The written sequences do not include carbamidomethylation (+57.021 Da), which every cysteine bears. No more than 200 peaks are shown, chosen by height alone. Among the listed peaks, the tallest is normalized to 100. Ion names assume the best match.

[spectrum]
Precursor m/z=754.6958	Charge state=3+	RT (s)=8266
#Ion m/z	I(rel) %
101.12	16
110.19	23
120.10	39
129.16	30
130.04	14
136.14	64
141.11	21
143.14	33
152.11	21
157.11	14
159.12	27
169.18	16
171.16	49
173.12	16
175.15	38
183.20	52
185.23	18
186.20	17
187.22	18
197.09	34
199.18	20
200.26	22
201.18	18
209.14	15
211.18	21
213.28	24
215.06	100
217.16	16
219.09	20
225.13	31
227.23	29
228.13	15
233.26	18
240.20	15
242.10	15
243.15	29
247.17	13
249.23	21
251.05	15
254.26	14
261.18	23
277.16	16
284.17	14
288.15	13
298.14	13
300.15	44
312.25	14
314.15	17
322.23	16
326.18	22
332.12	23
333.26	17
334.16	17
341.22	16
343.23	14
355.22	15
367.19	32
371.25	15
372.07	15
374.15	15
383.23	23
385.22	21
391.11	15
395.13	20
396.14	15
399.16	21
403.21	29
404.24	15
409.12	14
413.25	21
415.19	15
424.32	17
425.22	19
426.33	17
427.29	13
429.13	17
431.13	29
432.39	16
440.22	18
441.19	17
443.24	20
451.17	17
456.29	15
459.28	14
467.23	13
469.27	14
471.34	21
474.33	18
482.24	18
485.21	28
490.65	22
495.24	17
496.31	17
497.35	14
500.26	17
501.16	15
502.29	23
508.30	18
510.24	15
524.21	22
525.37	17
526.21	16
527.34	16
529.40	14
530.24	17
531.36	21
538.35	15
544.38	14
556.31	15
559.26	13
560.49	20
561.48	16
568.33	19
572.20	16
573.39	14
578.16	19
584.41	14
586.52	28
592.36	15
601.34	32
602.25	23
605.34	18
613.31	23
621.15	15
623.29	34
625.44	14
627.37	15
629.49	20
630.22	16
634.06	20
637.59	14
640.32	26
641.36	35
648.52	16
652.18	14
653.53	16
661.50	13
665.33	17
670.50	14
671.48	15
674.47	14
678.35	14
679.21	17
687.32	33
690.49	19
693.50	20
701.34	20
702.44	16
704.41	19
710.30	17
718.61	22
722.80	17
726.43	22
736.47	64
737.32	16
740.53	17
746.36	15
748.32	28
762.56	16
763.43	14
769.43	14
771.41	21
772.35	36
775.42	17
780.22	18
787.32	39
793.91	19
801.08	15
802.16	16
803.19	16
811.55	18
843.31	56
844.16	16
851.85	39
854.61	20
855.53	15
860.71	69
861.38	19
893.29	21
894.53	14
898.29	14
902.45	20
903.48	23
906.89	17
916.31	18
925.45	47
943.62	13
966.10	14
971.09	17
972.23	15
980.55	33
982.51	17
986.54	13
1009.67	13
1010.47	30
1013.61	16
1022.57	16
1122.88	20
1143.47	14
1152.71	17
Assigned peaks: y1 at 175.15; y2 at 322.23; y3 at 485.21; y6 at 772.35; y7 at 843.31; y8 at 980.55; y9 at 1143.47; y11(2+) at 687.32; y13(2+) at 787.32; y14(2+) at 860.71; y15(2+) at 925.45; y17(2+) at 1010.47; b2 at 243.15; b3 at 300.15; b4 at 413.25; b12(2+) at 710.30; b17(2+) at 971.09; b2-18 at 225.13; a2 at 215.06; immonium F at 120.10; immonium Y at 136.14; y7 13C at 844.16
Candidate: EIGLEFTVDDYHASVTYFR
Match probability: 99%
Calculated mass: 2261.0641 Da
Backbone bonds with an ion: 13 of 18

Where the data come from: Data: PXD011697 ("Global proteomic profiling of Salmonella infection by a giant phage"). Conditions of this sample: organism: Salmonella enterica serovar Typhimurium; material: cells; medium: M9CA medium with glucose. Digest: trypsin. The spectra were recorded on Orbitrap Fusion Lumos. Fragment masses are of low resolution, good to about 0.5 m/z.